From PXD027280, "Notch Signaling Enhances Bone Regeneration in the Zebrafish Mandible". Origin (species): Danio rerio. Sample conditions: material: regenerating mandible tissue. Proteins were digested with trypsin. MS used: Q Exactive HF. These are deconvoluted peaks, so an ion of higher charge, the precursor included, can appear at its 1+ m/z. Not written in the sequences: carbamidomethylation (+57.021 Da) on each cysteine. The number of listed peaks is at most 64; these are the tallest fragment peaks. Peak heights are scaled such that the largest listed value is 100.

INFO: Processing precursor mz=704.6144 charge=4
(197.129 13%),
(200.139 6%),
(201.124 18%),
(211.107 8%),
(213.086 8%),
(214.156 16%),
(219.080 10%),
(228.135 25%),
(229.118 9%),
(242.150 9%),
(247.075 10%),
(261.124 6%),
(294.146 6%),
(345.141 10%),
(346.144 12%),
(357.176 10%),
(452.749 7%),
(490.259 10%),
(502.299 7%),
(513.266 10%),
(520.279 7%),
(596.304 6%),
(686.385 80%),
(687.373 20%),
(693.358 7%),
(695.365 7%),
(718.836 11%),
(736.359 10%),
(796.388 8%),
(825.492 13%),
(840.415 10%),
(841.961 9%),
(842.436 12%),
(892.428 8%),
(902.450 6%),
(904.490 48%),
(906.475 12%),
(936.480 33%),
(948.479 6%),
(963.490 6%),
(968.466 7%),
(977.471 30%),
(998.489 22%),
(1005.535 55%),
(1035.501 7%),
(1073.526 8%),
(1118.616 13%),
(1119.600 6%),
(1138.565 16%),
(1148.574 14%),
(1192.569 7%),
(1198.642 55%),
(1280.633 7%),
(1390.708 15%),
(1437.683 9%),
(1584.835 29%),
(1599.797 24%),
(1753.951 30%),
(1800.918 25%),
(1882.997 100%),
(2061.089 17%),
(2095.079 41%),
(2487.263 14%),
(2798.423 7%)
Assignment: (pyro)-QTVQDTVHIFQHSIPTEGKPVTNQK - good, 90%
PTMs: cyclisation to pyroglutamate on the N-terminus
Mass error: -0.6 ppm
Intensity explained: 23%
Source protein: Bleomycin hydrolase isoform X1 (blmh, A0AC58HA82)
Stretches of unproven order: Q1-T2, V3-V7, I9-Q11, H12-I14, P15-K19, P20-V21, T22-K25
Ion assignments: y6 686.385, y11 1198.642, b14-H2O 1599.797, y18 2061.089, y22-NH3 2487.263, y4 490.259, internal PTEGK 513.266, internal QDT 345.141, b8 892.428, b2 213.086, b11 1280.633, b3-H2O 294.146